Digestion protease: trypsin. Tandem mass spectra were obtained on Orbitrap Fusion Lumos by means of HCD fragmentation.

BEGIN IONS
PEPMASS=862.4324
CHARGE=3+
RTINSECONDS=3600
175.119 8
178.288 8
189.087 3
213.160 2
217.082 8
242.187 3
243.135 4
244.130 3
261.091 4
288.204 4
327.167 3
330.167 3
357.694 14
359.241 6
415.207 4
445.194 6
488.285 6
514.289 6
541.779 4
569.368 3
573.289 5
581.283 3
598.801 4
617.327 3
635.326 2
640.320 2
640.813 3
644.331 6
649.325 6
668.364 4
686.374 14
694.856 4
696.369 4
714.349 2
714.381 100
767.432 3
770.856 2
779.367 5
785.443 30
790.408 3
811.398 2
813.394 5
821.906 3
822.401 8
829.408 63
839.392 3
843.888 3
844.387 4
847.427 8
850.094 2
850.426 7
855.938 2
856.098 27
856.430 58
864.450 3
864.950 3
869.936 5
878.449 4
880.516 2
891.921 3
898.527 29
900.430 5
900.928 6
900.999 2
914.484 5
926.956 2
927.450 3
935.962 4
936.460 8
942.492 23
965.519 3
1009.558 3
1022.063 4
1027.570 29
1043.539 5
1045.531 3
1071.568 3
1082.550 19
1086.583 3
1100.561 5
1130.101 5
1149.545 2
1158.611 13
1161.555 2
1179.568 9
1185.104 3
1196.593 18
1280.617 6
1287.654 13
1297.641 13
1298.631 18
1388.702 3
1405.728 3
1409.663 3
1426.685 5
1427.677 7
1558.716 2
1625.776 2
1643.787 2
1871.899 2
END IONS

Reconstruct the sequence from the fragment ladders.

Precursor m/z = 862.4324, charge = 3+, neutral mass = 2584.275 Da.

y series from the C-terminal end, starting value H2O + H+ (19.018):
y1 175.119: +156.101 = R
y2 288.204: +113.085 = L/I
y3 359.241: +71.037 = A
y4 488.285: +129.044 = E
y5 617.327: +129.042 = E
y6 714.381: +97.054 = P
y7 829.408: +115.027 = D
y8 942.492: +113.084 = L/I
y9 1043.539: +101.047 = T
y10 1100.561: +57.022 = G
y ion 1298.631: +198.070 = a gap (residues unknown)
y ion 1427.677: +129.046 = E
y ion 1558.716: +131.039 = M
Final y -> MH+: 1026.57 = a gap (residues unknown)

b ladder, read from the N-terminal end, beginning with a proton (1.007):
b2 217.082: +216.075 = a gap that may be D + T, or E + S (this step gives no order)
b3 330.167: +113.085 = L/I
b4 445.194: +115.027 = D
b5 573.289: +128.095 = K
b6 686.374: +113.085 = L/I
b7 785.443: +99.069 = V
b8 898.527: +113.084 = L/I
b9 1027.570: +129.043 = E
b10 1158.611: +131.041 = M
b11 1287.654: +129.043 = E
b12 1388.702: +101.048 = T
b ion 1643.787: +255.085 = a gap (residues unknown)
b ion 1871.899: +228.112 = a gap that may be D + L/I, or E + V, or M + P (this step gives no order)

The complement of y 1100.561 lies 97.03 from b 1388.702: N(-17.03)

From these steps alone: <216.075>LDKLVLEMETN(-nh3)GTLDPEEALR. Leu and Ile weigh the same, so both are written L.

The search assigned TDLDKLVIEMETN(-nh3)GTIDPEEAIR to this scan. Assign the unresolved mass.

TD accounts for the 216.075 gap (calc. 216.075).
Total: 2584.258 Da calculated, 2584.275 Da from the precursor.

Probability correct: 0.90
Fragment ions:
ion	m/z
y1	175.119
a2	189.087
LV internal	213.160
b2	217.082
KL internal	242.187
IE internal	243.135
DK internal	244.130
EM internal	261.091
y2	288.204
b3	330.167
y6 2+	357.694
y3	359.241
y7 2+	415.207
b4	445.194
y4	488.285
b9 2+	514.289
y10-H2O 2+	541.779
b5	573.289
y5	617.327
b11-H2O 2+	635.326
y12-H2O 2+	640.813
b11 2+	644.331
b6-H2O	668.364
b6	686.374
b12 2+	694.856
y6-H2O	696.369
y6	714.381
b7-H2O	767.432
y14-H2O 2+	770.856
b7	785.443
y21 3+	790.408
y7-H2O	811.398
b15-H2O 2+	813.394
b15 2+	822.401
y7	829.408
y15 2+	844.387
prec-H2O 3+	856.430
b16-H2O 2+	869.936
b8-H2O	880.516
y16-H2O 2+	891.921
b8	898.527
y16 2+	900.928
b17-H2O 2+	927.450
b17 2+	936.460
y8	942.492
b9-H2O	1009.558
b9	1027.570
y9	1043.539
y10-H2O	1082.550
y10	1100.561
b21 2+	1149.545
b10	1158.611
y11-H2O	1179.568
y21 2+	1185.104
y12-H2O	1280.617
b11	1287.654
y12	1298.631
b12	1388.702
y13-H2O	1409.663
y13	1427.677
y14	1558.716
b15-H2O	1625.776
b15	1643.787
b17	1871.899